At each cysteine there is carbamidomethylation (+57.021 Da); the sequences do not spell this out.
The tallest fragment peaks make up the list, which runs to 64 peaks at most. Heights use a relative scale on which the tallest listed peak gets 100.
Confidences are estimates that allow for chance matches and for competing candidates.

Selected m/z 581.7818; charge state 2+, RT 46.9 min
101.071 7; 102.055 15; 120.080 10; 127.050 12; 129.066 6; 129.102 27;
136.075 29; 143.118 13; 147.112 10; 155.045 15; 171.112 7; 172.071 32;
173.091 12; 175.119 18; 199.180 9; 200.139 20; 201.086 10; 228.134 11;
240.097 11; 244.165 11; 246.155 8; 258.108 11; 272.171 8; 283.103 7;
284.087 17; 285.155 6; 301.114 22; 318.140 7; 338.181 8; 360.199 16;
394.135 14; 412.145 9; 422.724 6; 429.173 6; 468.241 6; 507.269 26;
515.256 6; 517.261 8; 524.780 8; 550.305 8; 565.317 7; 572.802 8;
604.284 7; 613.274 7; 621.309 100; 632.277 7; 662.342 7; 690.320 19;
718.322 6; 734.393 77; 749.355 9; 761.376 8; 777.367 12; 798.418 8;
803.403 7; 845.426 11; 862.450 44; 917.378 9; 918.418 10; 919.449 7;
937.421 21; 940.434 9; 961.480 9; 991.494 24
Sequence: GNEQINFNAR (99%)
Elemental formula: C48H75N17O17
Calculated monoisotopic mass: 1161.5527 Da
Bond coverage: 8 of 9
Fragment ions:
175.119  y1+
246.155  y2+
360.199  y3+
507.269  y4+
621.309  y5+
734.393  y6+
862.450  y7+
991.494  y8+
172.071  b2+
301.114  b3+
429.173  b4+
604.284  y5-NH3+
845.426  y7-NH3+
155.045  b2-NH3+
283.103  b3-H2O+
284.087  b3-NH3+
412.145  b4-NH3+
200.139  internal IN-CO
228.134  internal IN
240.097  internal EQ-H2O
258.108  internal EQ
101.071  immonium Q
102.055  immonium E
120.080  immonium F

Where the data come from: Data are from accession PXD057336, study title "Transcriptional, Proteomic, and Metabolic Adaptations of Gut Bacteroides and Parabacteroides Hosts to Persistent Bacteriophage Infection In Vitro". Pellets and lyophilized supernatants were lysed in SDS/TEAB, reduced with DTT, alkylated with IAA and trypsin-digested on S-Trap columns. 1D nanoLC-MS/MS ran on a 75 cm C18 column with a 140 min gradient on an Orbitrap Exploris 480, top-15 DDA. Proteolysis: trypsin. Instrument and fragmentation method: Orbitrap Exploris 480, HCD.